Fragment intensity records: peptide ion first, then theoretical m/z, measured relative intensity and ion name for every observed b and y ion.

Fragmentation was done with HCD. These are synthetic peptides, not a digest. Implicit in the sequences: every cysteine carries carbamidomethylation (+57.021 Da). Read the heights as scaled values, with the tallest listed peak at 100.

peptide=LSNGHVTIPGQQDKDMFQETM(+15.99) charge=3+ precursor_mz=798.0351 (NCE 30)
166.053,100 [y1]; 267.101,86 [y2]; 822.447,74 [b8];
709.363,32 [b7]; 608.315,28 [b6]; 509.247,19 [b5];
795.897,14 [b15(2+)]; 861.417,12 [b16(2+)]; 1063.502,8 [b19(2+)];
524.202,7 [y4]; 396.144,6 [y3]; 934.952,6 [b17(2+)];
998.981,6 [b18(2+)]; 1232.638,4 [b12]; 671.271,3 [y5];
785.829,3 [y13(2+)]; 976.521,3 [b10]; 1104.580,3 [b11];
1347.665,2 [b13]

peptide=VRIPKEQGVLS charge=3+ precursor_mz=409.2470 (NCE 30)
106.050,100 [y1]; 369.261,56 [b3]; 256.177,36 [b2];
454.769,32 [b8(2+)]; 504.303,31 [b9(2+)]; 219.134,24 [y2];
594.409,20 [b5]; 426.259,15 [b7(2+)]; 723.451,14 [b6];
362.229,12 [b6(2+)]; 466.314,8 [b4]; 851.510,8 [b7];
908.531,7 [b8]; 560.846,5 [b10(2+)]; 297.708,3 [b5(2+)]

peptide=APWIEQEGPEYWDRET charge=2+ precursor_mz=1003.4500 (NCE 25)
1152.496,100 [y9]; 355.176,91 [b3]; 967.931,64 [y15(2+)];
1538.639,64 [y12]; 468.261,55 [b4]; 854.404,55 [b7];
597.303,45 [b5]; 943.921,45 [b15(2+)]; 1095.474,45 [y8];
1281.538,45 [y10]; 405.209,36 [y3]; 706.315,36 [y5];
919.405,36 [y14(2+)]; 1409.597,36 [y11]; 169.097,27 [b2];
520.236,27 [y4]; 725.362,27 [b6]; 869.379,27 [y6];
911.426,27 [b8]; 1651.724,27 [y13]; 879.400,9 [b14(2+)];
1137.521,9 [b10]; 1300.584,9 [b11]; 1837.803,9 [y14]

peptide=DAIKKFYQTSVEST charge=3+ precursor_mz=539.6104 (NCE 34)
120.066,100 [y1]; 207.098,43 [y2]; 187.071,28 [b2];
300.155,13 [b3]; 591.811,6 [b10(2+)]; 641.346,5 [b11(2+)];
548.295,3 [b9(2+)]; 705.867,3 [b12(2+)]; 866.477,3 [b7];
497.771,2 [b8(2+)]; 703.414,2 [b6]; 994.536,2 [b8];
428.250,1 [b4]; 556.345,1 [b5]

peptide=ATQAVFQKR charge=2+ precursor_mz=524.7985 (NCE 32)
748.446,100 [y6]; 578.341,75 [y4]; 677.409,64 [y5];
876.505,46 [y7]; 372.188,24 [b4]; 489.280,20 [y8(2+)];
175.119,19 [y1]; 438.756,16 [y7(2+)]; 301.151,15 [b3];
431.272,15 [y3]; 173.092,14 [b2]; 303.214,7 [y2];
374.727,4 [y6(2+)]; 471.256,4 [b5]; 289.674,2 [y4(2+)];
339.208,2 [y5(2+)]; 977.553,2 [y8]; 618.325,1 [b6]

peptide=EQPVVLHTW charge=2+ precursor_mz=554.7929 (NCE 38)
205.097,100 [y1]; 443.204,27 [y3]; 258.108,26 [b2];
306.145,18 [y2]; 655.356,14 [y5]; 851.477,12 [y7];
426.242,10 [y7(2+)]; 754.425,7 [y6]; 452.748,6 [b8(2+)];
556.288,6 [y4]

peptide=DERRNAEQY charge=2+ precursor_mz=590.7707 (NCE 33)
533.257,100 [y8(2+)]; 468.736,34 [y7(2+)]; 436.204,18 [b7(2+)];
500.234,9 [b8(2+)]; 182.081,8 [y1]; 310.140,4 [y2];
336.165,3 [b5(2+)]; 371.683,2 [b6(2+)]; 401.178,2 [b3];
780.363,2 [y6]; 245.077,1 [b2]; 557.279,1 [b4];
871.402,1 [b7]

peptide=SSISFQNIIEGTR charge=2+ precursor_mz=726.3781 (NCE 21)
575.315,100 [y5]; 462.231,89 [y4]; 1164.601,83 [y10];
333.188,77 [y3]; 930.500,77 [y8]; 639.346,74 [y11(2+)];
802.442,71 [y7]; 375.187,49 [b4]; 1077.569,46 [y9];
582.804,34 [y10(2+)]; 288.155,31 [b3]; 688.399,29 [y6];
175.119,26 [y1]; 877.441,20 [b8]; 539.288,17 [y9(2+)];
650.314,17 [b6]; 522.256,14 [b5]; 175.071,11 [b2];
990.525,11 [b9]; 276.167,9 [y2]; 764.357,9 [b7];
1119.568,9 [b10]; 465.754,6 [y8(2+)]; 682.862,6 [y12(2+)];
1277.637,6 [b12]

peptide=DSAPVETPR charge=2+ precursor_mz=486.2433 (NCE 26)
349.695,100 [y6(2+)]; 698.383,64 [y6]; 385.214,14 [y7(2+)];
502.262,14 [y4]; 601.330,9 [y5]; 203.066,5 [b2];
769.420,5 [y7]; 373.219,4 [y3]; 272.172,2 [y2];
274.103,2 [b3]

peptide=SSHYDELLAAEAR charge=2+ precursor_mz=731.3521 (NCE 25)
644.320,100 [y11(2+)]; 1150.574,37 [y10]; 987.511,35 [y9];
312.130,34 [b3]; 517.273,19 [y5]; 475.194,16 [b4];
630.357,16 [y6]; 246.156,14 [y2]; 743.441,13 [y7];
872.484,12 [y8]; 719.263,11 [b6]; 832.347,11 [b7];
945.431,10 [b8]; 446.236,9 [y4]; 590.221,9 [b5];
687.836,8 [y12(2+)]; 375.199,6 [y3]; 1016.468,6 [b9];
1087.505,4 [b10]; 1216.548,4 [b11]; 175.119,3 [y1];
1287.585,1 [b12]